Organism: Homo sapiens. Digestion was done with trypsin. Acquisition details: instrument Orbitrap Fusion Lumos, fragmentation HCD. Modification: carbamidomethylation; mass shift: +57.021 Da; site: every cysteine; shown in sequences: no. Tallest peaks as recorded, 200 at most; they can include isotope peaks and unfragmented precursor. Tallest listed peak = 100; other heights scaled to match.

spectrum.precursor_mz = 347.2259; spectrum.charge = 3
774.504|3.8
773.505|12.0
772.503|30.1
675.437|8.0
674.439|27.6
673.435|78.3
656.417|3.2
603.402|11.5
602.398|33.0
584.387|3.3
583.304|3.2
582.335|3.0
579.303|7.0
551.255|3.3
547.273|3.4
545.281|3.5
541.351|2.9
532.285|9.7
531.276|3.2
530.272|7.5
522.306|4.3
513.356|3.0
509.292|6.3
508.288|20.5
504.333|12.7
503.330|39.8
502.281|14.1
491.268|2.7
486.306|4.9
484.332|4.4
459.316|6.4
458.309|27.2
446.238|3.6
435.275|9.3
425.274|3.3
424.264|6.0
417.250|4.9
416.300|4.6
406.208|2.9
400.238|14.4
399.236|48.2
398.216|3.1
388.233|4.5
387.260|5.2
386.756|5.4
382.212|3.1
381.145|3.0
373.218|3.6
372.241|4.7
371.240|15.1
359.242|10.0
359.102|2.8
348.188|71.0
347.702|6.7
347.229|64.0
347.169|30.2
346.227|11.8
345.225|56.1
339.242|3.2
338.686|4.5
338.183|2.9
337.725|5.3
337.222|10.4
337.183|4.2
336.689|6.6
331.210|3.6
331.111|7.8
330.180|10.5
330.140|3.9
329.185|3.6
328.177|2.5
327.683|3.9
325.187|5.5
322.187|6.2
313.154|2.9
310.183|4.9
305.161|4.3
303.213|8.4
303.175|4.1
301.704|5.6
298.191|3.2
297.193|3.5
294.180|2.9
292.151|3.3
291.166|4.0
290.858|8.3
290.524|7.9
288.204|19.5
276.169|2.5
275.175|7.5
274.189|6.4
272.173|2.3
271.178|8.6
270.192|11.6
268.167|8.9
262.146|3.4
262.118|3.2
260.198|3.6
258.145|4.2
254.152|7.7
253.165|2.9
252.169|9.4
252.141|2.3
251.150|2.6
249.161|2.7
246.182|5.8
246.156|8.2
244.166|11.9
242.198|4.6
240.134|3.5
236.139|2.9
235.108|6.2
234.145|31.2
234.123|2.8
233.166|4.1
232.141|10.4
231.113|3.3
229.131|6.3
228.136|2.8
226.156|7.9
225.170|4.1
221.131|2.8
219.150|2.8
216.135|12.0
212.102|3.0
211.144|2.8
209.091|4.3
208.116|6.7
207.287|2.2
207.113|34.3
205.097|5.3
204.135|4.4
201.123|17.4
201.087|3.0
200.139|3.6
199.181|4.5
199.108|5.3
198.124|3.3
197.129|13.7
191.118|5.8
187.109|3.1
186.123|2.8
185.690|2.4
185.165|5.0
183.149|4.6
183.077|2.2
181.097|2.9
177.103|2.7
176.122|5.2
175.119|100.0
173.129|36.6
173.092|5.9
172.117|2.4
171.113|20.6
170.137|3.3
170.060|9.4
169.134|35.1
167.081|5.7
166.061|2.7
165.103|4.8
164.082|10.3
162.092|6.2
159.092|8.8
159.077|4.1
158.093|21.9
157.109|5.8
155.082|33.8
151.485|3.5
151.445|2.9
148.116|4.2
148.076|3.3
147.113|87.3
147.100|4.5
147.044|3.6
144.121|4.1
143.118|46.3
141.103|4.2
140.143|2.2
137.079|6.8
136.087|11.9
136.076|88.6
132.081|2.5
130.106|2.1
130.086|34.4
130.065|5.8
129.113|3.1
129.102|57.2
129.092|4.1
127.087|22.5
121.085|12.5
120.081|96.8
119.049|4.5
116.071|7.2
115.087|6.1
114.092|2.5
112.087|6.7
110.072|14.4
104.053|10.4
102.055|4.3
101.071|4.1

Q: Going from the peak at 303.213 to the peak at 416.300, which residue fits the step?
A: Between the peaks lies a gap of 113.087, matching leucine or isoleucine (L/I), for which the residue mass is 113.084.

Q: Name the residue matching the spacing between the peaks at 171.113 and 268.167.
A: The gap equals 97.054 and corresponds to proline (P), which has a residue mass of 97.053.

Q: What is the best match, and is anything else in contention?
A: LGPVAVSIKR
Match confidence: high

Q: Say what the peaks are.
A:
y1	175.12
y6	673.44
parent(3+)	347.23
a2	143.12
y4	503.33
y5	602.40
y7	772.50
y6 M+1	674.44
y1-NH3	158.09
b2	171.11
y4 M+1	504.33
y7 M+1	773.51
y5 M+1	603.40
y6(2+)	337.22
y4(2+)	252.17
b3	268.17
y2	303.21
y8(3+) M+1	290.86
y6 M+2	675.44
y8(3+)	290.52
internal GPV	254.15
imm R-NH3	112.09
y1-H2O	157.11
y5(2+)	301.70
internal GPVA	325.19
y7(2+)	386.76
y6(2+) M+1	337.73
y1 M+1	176.12
y7(2+) M+1	387.26
y4-NH3	486.31
y3	416.30
internal AVS	258.15
a2 M+1	144.12
y7 M+2	774.50
y3-NH3(2+)	200.14
internal AVS-H2O	240.13
y5-H2O	584.39
y6-NH3	656.42
imm R	129.11
b2 M+1	172.12